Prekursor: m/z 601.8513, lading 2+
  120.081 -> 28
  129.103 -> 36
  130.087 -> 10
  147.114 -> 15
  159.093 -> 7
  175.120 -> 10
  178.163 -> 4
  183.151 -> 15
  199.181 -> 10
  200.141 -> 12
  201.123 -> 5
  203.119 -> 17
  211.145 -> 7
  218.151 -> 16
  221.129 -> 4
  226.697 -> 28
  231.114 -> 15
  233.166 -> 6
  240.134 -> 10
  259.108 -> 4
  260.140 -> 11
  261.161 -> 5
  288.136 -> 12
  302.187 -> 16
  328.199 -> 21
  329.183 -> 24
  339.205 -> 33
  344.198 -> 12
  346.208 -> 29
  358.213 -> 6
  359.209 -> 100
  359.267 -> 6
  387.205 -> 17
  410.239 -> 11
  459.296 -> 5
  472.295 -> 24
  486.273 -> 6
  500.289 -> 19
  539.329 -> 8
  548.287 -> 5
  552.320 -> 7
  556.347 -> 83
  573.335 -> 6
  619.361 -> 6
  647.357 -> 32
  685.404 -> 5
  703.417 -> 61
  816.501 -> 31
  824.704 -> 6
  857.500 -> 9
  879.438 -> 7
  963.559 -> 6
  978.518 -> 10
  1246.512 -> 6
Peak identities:
  120.081 F immonium
  129.103 a2
  130.087 y1-NH3
  147.114 y1
  183.151 internal PI-CO
  200.141 y2-H2O
  201.123 y2-NH3
  203.119 internal T(-h2o)F-CO
  211.145 internal PI
  218.151 y2
  231.114 internal T(-h2o)F
  233.166 internal FL-CO
  240.134 b3
  261.161 internal FL
  328.199 y3-H2O
  329.183 y3-NH3
  339.205 internal PIQ
  344.198 internal T(-h2o)FL
  346.208 y3
  358.213 internal LFP
  359.209 a4
  387.205 b4
  410.239 internal PIQA
  459.296 y4
  472.295 a5
  486.273 internal FPIQ
  500.289 b5
  556.347 y5
  619.361 a6
  647.357 b6
  703.417 y6
  816.501 y7
  857.500 b8
ID: GVT(-h2o)FLFPIQAK
Assignment confidence: leaning, 80%
Also possible: none
Observed mass: 1201.688 Da

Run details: The sample comes from Homo sapiens. Sample conditions: strain: HEK293T; material: nuclear extract; extract: pull-down with biotinylated G4-containing core promoter DNA; treatment: vehicle (DMSO). enzyme=trypsin. Note that the data were acquired on Orbitrap Exploris 480 with HCD fragmentation.